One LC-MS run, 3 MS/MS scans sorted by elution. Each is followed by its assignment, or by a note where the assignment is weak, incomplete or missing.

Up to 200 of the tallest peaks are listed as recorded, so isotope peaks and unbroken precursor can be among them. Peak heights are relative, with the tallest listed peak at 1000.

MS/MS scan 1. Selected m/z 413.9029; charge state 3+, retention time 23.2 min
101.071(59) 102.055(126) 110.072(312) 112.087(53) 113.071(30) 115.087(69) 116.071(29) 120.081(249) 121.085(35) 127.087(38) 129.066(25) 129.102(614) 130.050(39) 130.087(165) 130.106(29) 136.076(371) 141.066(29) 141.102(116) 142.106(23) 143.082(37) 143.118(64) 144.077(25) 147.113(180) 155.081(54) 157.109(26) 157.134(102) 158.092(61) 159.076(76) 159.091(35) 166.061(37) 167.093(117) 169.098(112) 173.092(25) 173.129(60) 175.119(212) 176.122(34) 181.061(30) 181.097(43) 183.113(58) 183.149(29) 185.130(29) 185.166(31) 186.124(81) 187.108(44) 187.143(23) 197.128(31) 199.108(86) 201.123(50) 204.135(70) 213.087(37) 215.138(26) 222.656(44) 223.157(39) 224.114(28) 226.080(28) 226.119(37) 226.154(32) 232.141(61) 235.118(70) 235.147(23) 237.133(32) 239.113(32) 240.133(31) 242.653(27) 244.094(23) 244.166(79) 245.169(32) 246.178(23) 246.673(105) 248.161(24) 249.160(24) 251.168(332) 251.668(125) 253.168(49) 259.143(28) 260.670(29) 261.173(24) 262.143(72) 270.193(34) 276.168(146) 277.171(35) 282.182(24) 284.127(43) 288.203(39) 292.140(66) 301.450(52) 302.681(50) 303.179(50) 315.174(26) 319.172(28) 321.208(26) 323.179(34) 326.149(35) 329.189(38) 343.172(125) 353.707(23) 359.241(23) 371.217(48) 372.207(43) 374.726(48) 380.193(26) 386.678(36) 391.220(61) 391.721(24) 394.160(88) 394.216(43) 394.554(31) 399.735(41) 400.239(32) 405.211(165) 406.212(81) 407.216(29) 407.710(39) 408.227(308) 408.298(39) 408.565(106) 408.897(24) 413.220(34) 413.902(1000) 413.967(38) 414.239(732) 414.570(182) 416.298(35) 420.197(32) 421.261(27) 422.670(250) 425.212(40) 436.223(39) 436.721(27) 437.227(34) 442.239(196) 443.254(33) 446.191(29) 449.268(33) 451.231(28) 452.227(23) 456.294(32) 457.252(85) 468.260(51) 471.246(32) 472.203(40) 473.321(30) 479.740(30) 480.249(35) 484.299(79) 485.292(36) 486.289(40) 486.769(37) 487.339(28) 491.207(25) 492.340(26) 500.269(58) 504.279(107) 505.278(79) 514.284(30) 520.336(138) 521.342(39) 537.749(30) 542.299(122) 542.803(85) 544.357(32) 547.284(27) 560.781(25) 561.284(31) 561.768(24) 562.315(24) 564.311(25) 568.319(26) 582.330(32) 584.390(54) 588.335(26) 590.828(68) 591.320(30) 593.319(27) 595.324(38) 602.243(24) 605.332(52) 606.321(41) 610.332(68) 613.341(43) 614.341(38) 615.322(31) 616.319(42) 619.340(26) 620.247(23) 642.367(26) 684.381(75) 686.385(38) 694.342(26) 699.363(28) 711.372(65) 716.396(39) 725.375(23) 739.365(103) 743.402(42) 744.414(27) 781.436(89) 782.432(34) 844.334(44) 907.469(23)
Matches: unassigned

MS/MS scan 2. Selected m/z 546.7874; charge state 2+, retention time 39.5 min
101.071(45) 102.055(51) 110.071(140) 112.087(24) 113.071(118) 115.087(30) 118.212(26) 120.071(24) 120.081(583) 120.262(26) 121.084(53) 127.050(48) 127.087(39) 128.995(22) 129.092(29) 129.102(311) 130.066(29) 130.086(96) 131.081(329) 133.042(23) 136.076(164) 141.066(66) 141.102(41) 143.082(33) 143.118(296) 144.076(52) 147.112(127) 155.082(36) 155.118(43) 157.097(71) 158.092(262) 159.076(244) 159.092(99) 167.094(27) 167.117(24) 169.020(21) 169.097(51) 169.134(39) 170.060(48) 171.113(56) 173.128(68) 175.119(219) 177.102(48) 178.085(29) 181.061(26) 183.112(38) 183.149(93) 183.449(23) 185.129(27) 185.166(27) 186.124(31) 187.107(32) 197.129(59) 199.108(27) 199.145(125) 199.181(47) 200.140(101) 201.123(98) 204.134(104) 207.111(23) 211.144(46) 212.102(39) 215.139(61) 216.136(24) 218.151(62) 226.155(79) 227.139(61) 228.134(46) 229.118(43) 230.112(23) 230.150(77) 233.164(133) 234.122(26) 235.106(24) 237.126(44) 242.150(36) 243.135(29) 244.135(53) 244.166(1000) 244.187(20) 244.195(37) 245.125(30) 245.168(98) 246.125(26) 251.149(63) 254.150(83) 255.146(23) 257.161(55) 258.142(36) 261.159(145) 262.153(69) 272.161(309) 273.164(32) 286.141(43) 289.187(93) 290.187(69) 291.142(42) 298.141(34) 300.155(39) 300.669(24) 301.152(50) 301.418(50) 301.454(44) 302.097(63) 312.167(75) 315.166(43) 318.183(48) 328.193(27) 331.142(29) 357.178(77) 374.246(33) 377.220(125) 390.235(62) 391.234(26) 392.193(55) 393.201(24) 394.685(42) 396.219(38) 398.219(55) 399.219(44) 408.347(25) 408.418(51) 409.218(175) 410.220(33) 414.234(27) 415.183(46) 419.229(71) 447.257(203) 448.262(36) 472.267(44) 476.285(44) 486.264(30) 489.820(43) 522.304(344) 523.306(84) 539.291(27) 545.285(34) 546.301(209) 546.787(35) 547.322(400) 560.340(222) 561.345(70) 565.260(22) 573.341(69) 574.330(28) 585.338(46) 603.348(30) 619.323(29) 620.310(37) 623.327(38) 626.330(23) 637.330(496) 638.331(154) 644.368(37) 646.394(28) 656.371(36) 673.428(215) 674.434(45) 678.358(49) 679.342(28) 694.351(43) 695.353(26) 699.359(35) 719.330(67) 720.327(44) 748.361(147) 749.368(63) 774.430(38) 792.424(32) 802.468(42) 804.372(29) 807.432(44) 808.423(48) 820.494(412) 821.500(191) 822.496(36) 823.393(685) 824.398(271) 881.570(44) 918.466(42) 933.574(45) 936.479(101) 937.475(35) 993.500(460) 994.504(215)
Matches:
- VGIE(+57.02)DIFSR [uncertain, 60%]
- VGIED(+57.02)IFSR [outside chance, 10%]
Annotated peaks, assuming the first:
112.087	immonium R-NH3
120.081	immonium F
121.084	immonium F isotope
129.102	a2
157.097	b2
158.092	y1-NH3
175.119	y1
245.125	y2-NH3
262.153	y2
357.178	internal GIE(+57.02)
392.193	y3-NH3
409.218	y3
410.220	y3 isotope
415.183	internal IE(+57.02)D
522.304	y4
523.306	y4 isotope
546.787	parent²⁺
619.323	y5-H2O
620.310	y5-NH3
637.330	y5
638.331	y5 isotope
823.393	y6
824.398	y6 isotope
936.479	y7
937.475	y7 isotope
993.500	y8
994.504	y8 isotope

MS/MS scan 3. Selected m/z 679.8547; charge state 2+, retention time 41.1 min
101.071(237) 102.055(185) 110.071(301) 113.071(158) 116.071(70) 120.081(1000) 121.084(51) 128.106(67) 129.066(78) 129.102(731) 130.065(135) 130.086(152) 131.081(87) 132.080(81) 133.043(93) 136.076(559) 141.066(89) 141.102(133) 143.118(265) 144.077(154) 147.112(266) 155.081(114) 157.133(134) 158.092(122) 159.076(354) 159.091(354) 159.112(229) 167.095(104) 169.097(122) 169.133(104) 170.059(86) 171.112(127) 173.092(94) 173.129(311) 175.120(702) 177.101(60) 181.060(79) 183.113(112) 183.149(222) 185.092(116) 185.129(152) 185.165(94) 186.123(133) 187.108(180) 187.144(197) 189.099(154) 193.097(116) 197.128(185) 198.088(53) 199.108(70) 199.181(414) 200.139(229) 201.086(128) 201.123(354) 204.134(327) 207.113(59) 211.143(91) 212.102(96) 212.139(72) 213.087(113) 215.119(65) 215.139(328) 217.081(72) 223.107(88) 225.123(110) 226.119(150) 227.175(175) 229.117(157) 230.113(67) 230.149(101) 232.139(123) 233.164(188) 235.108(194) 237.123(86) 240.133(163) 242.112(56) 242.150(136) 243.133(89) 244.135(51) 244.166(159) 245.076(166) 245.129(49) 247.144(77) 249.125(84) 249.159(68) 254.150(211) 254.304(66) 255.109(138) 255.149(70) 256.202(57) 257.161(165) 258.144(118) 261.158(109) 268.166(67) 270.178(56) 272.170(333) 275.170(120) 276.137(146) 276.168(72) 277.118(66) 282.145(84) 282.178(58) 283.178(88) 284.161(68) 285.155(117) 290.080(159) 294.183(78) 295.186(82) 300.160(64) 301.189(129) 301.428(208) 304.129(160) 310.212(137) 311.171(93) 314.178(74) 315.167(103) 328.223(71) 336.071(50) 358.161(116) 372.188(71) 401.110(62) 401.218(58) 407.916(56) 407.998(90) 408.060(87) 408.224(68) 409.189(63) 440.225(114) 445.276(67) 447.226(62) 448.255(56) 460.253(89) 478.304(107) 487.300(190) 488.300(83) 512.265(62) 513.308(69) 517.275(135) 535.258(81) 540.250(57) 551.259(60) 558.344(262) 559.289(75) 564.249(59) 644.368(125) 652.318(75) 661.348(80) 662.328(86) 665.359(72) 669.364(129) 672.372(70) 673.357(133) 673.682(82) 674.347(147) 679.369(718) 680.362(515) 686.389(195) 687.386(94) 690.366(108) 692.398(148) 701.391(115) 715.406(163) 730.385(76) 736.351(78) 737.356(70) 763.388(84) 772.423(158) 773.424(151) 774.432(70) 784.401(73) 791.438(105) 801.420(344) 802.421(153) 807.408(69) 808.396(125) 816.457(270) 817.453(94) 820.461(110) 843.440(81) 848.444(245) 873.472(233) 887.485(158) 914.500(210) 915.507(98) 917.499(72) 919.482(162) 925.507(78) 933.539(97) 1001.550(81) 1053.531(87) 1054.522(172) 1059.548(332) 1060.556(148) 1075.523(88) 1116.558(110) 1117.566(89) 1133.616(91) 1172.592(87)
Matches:
- ELGWTAALGLD(+57.02)R [outside chance, 35%]
Annotated peaks:
102.055	a1
158.092	y1-NH3
159.091	immonium W
175.120	y1
215.139	a2
225.123	b2-H2O
243.133	b2
282.145	b3-H2O
460.253	y3
517.275	y4
701.391	y6
772.423	y7
773.424	y7 isotope
774.432	y7 2nd isotope
873.472	y8
1059.548	y9
1060.556	y9 isotope
1116.558	y10
1117.566	y10 isotope

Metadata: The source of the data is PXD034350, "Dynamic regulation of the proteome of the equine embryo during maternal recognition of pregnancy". Organism: Equus caballus. The sample: material: embryo (conceptus). The digestion used trypsin. Instrument = Q Exactive HF; fragmentation = HCD.